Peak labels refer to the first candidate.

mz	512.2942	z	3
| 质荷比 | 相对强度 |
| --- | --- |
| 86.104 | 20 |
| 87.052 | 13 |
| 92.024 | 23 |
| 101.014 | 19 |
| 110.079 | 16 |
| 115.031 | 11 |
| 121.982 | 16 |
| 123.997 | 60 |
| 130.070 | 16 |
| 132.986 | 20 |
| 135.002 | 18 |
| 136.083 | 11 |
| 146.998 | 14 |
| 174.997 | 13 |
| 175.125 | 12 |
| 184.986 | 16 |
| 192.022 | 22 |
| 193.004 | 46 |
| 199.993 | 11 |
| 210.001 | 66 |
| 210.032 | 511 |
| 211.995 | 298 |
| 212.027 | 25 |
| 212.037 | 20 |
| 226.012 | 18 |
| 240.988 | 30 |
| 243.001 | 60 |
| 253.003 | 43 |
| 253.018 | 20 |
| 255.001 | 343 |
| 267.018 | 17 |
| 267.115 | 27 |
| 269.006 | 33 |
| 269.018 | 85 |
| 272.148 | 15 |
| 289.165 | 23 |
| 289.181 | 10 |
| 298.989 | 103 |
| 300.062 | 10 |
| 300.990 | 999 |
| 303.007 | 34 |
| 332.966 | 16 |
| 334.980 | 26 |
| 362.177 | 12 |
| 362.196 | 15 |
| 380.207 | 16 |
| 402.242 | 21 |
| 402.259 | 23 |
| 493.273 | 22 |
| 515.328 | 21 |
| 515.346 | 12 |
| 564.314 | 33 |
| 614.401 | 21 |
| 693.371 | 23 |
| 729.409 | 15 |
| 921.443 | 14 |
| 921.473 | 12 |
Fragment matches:
mz,ion
289.165,y3 +GGR
402.242,y4 +L
515.328,y5 +L
614.401,y6 +V
493.273,b4
564.314,b5 +A
921.473,b8 +EID
362.177,b3-18
First choice: HELIAEIDVLLGGR
P(correct): 0.90
PTMs: none | Elemental formula: C68H115N19O21 | Calculated monoisotopic mass: 1533.8515 Da | Intensity explained: 5% | Bonds covered: 6 of 13 | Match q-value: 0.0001 | Order not shown by the fragments: H1-I4, E6-D8, G12-R14

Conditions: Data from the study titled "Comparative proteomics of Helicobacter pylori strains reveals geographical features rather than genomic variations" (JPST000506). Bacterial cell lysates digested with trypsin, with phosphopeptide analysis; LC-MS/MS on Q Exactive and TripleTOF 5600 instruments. Conditions of this sample: organism: Helicobacter pylori. Protease for the digest: trypsin.